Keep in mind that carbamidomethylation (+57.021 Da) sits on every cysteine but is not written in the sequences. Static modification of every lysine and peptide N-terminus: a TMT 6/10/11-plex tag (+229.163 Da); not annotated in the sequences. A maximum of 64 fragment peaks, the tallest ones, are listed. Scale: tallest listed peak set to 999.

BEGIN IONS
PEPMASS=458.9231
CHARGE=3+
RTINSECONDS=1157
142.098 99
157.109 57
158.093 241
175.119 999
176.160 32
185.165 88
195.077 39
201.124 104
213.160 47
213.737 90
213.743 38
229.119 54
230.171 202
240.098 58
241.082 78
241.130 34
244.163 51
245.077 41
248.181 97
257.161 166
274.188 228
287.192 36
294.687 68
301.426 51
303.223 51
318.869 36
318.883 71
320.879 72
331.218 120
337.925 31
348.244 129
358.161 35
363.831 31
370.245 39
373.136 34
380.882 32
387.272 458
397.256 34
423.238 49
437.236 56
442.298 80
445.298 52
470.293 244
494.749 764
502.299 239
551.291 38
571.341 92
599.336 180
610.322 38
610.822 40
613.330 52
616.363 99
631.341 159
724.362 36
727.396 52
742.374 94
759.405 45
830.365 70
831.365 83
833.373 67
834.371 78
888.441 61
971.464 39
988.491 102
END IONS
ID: TREQEDIVR, probability 0.99
PTMs: only the fixed ones; Monoisotopic mass: 1373.7466 Da; Matched intensity: 74%; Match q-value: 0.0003; Neutral mass: 1373.747 Da; Stretches of unproven order: none
Fragment ions: y1 +R 175.119; y2 +V 274.188; y3 +I 387.272; y4 +D 502.299; y5 +E 631.341; y6 +Q 759.405; y7 +E 888.441; b1 +T 331.218; b2^2 +R 244.163; b3 +E 616.363; b5^2 +QE 437.236; b6 +D 988.491; b6^2 494.749; b7^2 +I 551.291; y1-18 157.109; y1-17 158.093; y2-17 257.161; y3-17 370.245; y5-18 613.330; y6-17 742.374; b2-17 470.293; b3-17 599.336; b4-17 727.396; b6-17 971.464; a1 303.223; IV-28 internal 185.165; DI-28 internal 201.124; IV internal 213.160; DI internal 229.119; ED internal 245.077; EDI internal 358.161; QED internal 373.136; intact tag 230.171

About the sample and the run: This sample is of Mus musculus origin. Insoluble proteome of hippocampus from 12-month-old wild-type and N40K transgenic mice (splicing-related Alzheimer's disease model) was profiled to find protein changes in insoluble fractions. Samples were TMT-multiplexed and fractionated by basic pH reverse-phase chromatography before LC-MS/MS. Recorded for this sample: run type: fraction series; material: hippocampus; time: 12 months of age; extract: RIPA-insoluble fraction (8 M urea, 2% SDS); tmt mix: wild type and N40K transgenic; fraction: 15. Enzyme: trypsin. Precursors were fragmented using HCD; instrument: Q Exactive HF.